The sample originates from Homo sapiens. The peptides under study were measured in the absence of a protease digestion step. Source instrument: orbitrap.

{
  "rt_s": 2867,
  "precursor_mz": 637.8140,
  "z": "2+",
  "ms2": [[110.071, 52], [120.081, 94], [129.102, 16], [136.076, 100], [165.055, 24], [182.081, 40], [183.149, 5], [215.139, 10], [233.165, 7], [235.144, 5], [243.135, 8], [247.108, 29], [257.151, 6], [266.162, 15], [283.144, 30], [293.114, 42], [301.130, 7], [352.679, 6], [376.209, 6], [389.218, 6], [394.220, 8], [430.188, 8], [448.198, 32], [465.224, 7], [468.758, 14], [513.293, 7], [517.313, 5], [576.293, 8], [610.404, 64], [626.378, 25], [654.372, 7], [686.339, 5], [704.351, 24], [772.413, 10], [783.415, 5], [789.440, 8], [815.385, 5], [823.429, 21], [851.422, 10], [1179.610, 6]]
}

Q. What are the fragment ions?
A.
* 136.08 = Imm-Y
* 120.08 = Imm-F
* 110.07 = Imm-H
* 293.11 = y2-H2O
* 182.08 = y1
* 448.20 = b3
* 283.14 = a2
* 704.35 = b5
* 823.43 = a6
* 266.16 = internal-HK
* 215.14 = internal-LE-CO
* 851.42 = b6
* 576.29 = b4
* 430.19 = b3-H2O
* 243.14 = internal-LE
* 394.22 = internal-HKQ
* 301.13 = internal-YH
* 389.22 = internal-QFL
* 352.68 = b5²⁺
* 686.34 = b5-H2O
* 517.31 = internal-KQFL

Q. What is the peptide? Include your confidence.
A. FYHKQFLEY
Probability: 99%